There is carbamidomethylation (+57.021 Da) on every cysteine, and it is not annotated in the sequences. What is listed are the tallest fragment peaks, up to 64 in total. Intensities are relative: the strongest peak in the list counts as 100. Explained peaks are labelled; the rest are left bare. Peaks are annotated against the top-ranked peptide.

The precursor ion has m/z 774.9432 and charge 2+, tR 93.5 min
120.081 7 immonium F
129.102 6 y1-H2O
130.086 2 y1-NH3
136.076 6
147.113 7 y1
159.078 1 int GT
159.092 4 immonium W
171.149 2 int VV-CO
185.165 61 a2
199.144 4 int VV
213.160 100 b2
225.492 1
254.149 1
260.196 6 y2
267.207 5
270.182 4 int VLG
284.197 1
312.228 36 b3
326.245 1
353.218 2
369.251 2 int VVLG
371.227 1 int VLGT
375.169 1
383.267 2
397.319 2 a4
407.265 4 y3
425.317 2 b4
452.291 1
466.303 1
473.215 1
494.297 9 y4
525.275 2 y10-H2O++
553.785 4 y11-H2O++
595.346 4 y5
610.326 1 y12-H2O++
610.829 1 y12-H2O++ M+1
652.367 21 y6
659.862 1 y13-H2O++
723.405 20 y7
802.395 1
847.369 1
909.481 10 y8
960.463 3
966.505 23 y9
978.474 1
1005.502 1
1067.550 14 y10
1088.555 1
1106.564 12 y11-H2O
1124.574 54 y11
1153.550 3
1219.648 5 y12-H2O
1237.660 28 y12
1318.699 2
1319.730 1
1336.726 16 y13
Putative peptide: IVVLGTGWAGTSFLK
Reliability: confident, 99%
Also possible: -
Mods: none; Formula: C74H117N17O19; Monoisotopic mass: 1547.8712 Da; Precursor mass error: +0.4 ppm; Bonds covered: 13 of 14; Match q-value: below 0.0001; Order not fixed by the main ion series: I1-V2

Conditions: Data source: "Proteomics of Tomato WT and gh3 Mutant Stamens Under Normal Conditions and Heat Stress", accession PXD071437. The sample comes from Solanum lycopersicum. Sample details: strain: Micro-Tom; material: stamens from 10 mm floral buds. Proteolysis: trypsin. Instrument: Q Exactive.